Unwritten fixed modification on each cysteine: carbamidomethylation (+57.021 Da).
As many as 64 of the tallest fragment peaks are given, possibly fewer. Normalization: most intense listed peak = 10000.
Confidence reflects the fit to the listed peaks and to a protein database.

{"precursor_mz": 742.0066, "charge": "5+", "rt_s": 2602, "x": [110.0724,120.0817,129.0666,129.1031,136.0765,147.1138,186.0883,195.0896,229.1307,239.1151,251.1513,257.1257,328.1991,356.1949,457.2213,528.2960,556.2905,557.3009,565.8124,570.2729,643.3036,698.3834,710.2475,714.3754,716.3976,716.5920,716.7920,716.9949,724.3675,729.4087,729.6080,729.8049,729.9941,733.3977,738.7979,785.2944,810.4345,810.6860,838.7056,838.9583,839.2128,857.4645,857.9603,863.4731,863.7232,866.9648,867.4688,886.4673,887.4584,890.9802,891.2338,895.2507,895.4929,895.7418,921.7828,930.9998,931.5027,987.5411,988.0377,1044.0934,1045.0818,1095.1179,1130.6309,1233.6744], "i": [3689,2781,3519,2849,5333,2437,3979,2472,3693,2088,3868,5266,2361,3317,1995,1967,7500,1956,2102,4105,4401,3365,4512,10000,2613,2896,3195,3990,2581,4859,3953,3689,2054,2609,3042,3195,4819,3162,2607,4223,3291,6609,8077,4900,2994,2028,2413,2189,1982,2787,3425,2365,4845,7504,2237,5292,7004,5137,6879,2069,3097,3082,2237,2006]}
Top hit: GAGAVIHTHSKAAVM[Oxidation]ATLLFPGREFKITHQEMIK (confidence 90%)
Elemental formula: C166H269N47O45S2 | Monoisotopic mass: 3704.9647 Da | Intensity explained: 41% | Bond coverage: 10 of 33 | Taxon: Homo sapiens | Order not fixed by the main ion series: G1-A2, I6-A12, A13-T17, P21-I33
Fragment annotation: b18-H2O++ at 857.9603; y15++ 13C at 931.5027; b20-H2O++ at 988.0377; y14++ at 857.4645; y15++ at 930.9998; b4 at 257.1257; y16++ at 987.5411; y32^5 13C3 at 716.9949; b3 at 186.0883; a4 at 229.1307; Imm-H at 110.0724; b2 at 129.0666; b5 at 356.1949; y32^5 13C2 at 716.7920; y32^5 13C at 716.5920; y1-H2O at 129.1031; Imm-F at 120.0817; y32^5 at 716.3976; y1 at 147.1138; b18++ 13C at 867.4688; a5 at 328.1991; b12++ at 565.8124; b4-H2O at 239.1151; y17++ at 1044.0934; b18++ at 866.9648; b12-NH3++ at 557.3009

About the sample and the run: The material is from Homo sapiens. Digested with trypsin. The fragmentation method was HCD.